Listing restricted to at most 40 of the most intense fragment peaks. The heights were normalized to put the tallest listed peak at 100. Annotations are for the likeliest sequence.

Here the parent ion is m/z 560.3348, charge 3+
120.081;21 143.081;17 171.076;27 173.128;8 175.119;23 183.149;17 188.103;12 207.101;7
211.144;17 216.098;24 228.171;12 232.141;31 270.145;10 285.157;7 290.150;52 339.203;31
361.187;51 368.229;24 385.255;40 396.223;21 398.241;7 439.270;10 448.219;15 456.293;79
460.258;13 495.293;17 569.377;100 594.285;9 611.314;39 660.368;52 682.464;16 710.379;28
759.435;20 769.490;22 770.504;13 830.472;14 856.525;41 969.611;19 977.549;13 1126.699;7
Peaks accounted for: y1+ at 175.119; y3+ at 385.255; y4+ at 456.293; y5+ at 569.377; y6+ at 682.464; y7+ at 769.490; y8+ at 856.525; y9+ at 969.611; b2+ at 216.098; b6+ at 611.314; b7+ at 710.379; y3-NH3+ at 368.229; y4-NH3+ at 439.270; b6-NH3+ at 594.285; a2+ at 188.103; a3+ at 285.157; internal-PL-CO at 183.149; internal-PL at 211.144; internal-PLQ at 339.203; internal-PLQG at 396.223; internal-LQGV at 398.241; internal-PLQGV at 495.293
Potential peptides:
  (+57.02)-ASPLQGVLSSLLAPLR, probability 0.70
Measured neutral mass: 1677.983 Da

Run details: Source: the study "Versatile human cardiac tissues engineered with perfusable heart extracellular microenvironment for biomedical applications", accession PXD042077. Source species: Sus scrofa domesticus. Sample details: material: decellularized heart extracellular matrix hydrogel. Protease used: trypsin. The instrument in this experiment was Q Exactive HF; ions were fragmented by HCD.